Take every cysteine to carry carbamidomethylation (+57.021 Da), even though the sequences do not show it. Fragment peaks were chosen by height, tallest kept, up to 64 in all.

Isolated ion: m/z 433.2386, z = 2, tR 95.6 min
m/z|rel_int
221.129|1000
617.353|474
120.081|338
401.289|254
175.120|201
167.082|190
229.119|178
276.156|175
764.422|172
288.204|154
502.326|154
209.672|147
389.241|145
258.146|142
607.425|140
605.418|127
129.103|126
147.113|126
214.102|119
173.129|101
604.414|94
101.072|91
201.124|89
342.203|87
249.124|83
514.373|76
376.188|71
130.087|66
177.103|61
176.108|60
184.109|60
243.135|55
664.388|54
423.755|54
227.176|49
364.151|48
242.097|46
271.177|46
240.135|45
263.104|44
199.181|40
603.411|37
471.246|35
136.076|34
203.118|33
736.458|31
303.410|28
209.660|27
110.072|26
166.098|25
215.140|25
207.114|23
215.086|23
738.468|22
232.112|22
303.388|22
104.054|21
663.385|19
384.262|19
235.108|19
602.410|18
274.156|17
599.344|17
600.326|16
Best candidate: TFDLLEK
Match probability: 0.99
Molecular formula: C40H64N8O13 | Share of listed intensity explained: 59% | Bonds covered: 6 of 6 | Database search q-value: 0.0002 | Cleavage: one end was not made by the enzyme | Order not fixed by the main ion series: none
Peak labels: F immonium at 120.081, y1-H2O+ at 129.103, y1-NH3+ at 130.087, y1+ at 147.113, int. LL-CO at 199.181, int. DL-CO at 201.124, int. LE-CO at 215.140, a2+ at 221.129, int. LL at 227.176, int. DL at 229.119, int. FD-CO at 235.108, int. LE at 243.135, b2+ at 249.124, y2-H2O+ at 258.146, int. FD at 263.104, y2+ at 276.156, int. DLL at 342.203, b3+ at 364.151, int. FDL at 376.188, y3+ at 389.241, int. DLLE at 471.246, y4+ at 502.326, y5-H2O+ at 599.344, y5-NH3+ at 600.326, y5+ at 617.353, y6+ at 764.422

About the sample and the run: Taxonomy: Drosophila melanogaster. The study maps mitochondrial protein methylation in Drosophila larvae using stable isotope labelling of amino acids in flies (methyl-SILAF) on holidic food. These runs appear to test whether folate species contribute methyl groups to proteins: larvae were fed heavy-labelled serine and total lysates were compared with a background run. Peptides were produced with trypsin as the protease. Fragmentation was done with HCD.